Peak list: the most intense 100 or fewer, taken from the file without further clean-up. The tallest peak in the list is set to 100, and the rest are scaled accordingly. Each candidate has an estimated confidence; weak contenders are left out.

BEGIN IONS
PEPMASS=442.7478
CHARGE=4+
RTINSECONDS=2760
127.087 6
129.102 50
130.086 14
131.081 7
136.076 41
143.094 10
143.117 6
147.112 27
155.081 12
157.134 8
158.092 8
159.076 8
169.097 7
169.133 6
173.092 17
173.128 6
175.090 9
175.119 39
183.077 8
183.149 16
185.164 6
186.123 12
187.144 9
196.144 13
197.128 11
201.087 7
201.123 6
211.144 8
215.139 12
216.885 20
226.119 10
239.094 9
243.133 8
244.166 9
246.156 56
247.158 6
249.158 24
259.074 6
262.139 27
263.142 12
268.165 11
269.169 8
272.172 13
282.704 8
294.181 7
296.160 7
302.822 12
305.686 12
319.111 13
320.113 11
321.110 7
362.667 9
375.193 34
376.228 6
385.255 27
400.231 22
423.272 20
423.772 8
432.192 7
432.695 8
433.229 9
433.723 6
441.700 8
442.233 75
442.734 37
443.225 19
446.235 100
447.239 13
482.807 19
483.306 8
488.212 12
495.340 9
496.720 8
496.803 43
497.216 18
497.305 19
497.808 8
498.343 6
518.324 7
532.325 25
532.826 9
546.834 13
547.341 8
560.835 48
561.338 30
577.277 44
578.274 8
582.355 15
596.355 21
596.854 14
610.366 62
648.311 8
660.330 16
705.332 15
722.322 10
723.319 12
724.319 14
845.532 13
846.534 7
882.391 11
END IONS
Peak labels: 175.12 = y1 +R; 246.16 = y2 +A; 375.19 = y3 +E; 446.24 = y4 +A; 577.28 = y5 +M; 648.31 = y6 +A; 705.33 = y7 +G; 495.34 = b4; 845.53 = b8; 423.27 = b8 2+; 496.80 = b9 2+ +F; 532.33 = b10 2+ +A; 560.84 = b11 2+ +G; 596.36 = b12 2+ +A; 158.09 = y1-NH3; 294.18 = int PPV; 561.34 = int PLPPVG; 247.16 = y2 iso1; 423.77 = b8 2+ iso1; 447.24 = y4 iso1; 497.31 = b9 2+ iso1; 497.81 = b9 2+ iso2; 532.83 = b10 2+ iso1; 596.85 = b12 2+ iso1; 846.53 = b8 iso1
Top hit: RKPLPPVGFAGAMAEAR
Probability: 99%
Bond coverage: 10 of 16
Source protein: BC005685 protein (BC005685, Q99J11)
Residues: 57-73
Protein's organism: Mus musculus
Precursor neutral mass: 1766.962 Da
Order not fixed by the main ion series: R1-L4, P5-G8

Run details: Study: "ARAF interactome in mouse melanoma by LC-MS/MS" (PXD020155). The biological material was derived from Mus musculus. NP40 lysis; anti-ARAF immunoprecipitation with protein-A magnetic beads; on-bead trypsin/LysC digestion; C18 StageTip desalting; nanoLC on a 50 cm C18 column; Q Exactive HF-X, data-dependent top-20 HCD, label-free. Sample details: strain: NRAS-mutated mouse melanoma cells; material: cultured melanoma cells; medium: HAM F-12 with 10% fetal bovine serum; extract: anti-ARAF immunoprecipitation, on-bead tryptic digest. The peptides result from digestion with trypsin. Fragmentation was carried out by HCD, with Q Exactive HF-X as the instrument.